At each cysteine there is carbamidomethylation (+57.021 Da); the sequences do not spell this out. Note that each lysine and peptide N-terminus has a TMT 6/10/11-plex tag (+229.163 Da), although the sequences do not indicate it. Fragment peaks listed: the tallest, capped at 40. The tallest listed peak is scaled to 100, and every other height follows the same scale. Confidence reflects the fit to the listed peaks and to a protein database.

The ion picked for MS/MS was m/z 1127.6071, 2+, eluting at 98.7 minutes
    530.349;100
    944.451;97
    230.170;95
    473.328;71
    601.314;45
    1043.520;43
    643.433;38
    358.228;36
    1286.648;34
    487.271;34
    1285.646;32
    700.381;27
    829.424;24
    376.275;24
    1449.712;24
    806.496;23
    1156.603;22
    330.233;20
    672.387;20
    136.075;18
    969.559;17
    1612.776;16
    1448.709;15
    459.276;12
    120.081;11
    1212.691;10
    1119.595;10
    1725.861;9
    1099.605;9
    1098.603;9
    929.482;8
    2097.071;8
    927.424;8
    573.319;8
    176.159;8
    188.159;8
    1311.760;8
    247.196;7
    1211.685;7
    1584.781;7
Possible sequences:
1. QENVEDVLEYYLGPK	very high
Molecular formula: C97[13C]8H162N20[15N]2O32
Theoretical neutral mass: 2253.1935 Da
Cleavages seen: 14 of 14
Ion assignments: [(376.275, "y1"), (473.328, "y2"), (530.349, "y3"), (643.433, "y4"), (806.496, "y5"), (969.559, "y6"), (1098.603, "y7"), (1211.685, "y8"), (358.228, "b1"), (487.271, "b2"), (601.314, "b3"), (700.381, "b4"), (829.424, "b5"), (944.451, "b6"), (1043.520, "b7"), (1156.603, "b8"), (1285.646, "b9"), (1448.709, "b10"), (927.424, "b6-NH3"), (330.233, "a1"), (459.276, "a2"), (573.319, "a3"), (672.387, "a4"), (136.075, "Imm-Y"), (230.170, "intact tag"), (1099.605, "y7 isotope"), (1212.691, "y8 isotope"), (1286.648, "b9 isotope"), (1449.712, "b10 isotope")]

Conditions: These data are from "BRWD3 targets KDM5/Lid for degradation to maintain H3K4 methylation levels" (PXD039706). The biological source of the sample is Drosophila melanogaster. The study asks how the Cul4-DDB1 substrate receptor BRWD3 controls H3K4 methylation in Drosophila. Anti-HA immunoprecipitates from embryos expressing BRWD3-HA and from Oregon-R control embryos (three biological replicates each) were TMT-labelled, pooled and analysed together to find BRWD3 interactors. Sample conditions: material: embryos; time: 18-24 h after egg laying; extract: anti-HA immunoprecipitation; mixed conditions: BRWD3-HA IP and Oregon-R control IP, 3 replicates each. Digestion: trypsin. Instrument = Orbitrap Fusion; fragmentation = HCD.